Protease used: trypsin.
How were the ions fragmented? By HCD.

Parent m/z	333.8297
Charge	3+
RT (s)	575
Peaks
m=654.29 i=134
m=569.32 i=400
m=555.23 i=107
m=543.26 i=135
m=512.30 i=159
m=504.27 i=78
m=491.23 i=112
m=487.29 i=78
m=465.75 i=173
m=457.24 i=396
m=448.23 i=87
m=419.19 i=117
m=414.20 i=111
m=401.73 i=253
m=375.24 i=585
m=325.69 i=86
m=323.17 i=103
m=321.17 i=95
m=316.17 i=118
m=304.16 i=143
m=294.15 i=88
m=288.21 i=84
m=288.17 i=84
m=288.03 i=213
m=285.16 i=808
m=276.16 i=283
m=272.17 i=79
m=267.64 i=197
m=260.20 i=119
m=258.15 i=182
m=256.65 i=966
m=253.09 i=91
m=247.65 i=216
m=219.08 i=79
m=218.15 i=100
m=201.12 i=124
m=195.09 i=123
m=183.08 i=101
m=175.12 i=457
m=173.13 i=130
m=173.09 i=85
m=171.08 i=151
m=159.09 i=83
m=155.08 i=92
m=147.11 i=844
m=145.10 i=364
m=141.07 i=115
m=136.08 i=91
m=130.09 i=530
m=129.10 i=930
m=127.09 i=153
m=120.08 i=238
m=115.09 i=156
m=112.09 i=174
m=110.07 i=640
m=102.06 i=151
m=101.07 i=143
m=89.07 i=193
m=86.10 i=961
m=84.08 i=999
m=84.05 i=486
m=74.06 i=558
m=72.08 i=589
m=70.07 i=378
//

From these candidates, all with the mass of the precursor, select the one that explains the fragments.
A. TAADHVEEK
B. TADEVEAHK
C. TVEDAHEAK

Answer: A (TAADHVEEK). How many b and y ions does each candidate match? 7 for A, 4 for B and 4 for C.

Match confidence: very strong, 99%
Fragment annotation: 84.08 imm(K-NH3); 129.10 y1-H2O; 147.11 y1; 110.07 imm(H); 72.08 imm(V); 74.06 y1^2; 130.09 y1-NH3; 84.05 imm(E-H2O); 145.10 a2; 276.16 y2; 258.15 y2-H2O; 102.06 imm(E); 414.20 y7^2; 321.17 y5^2; 155.08 b2-H2O; 173.09 b2; 504.27 y4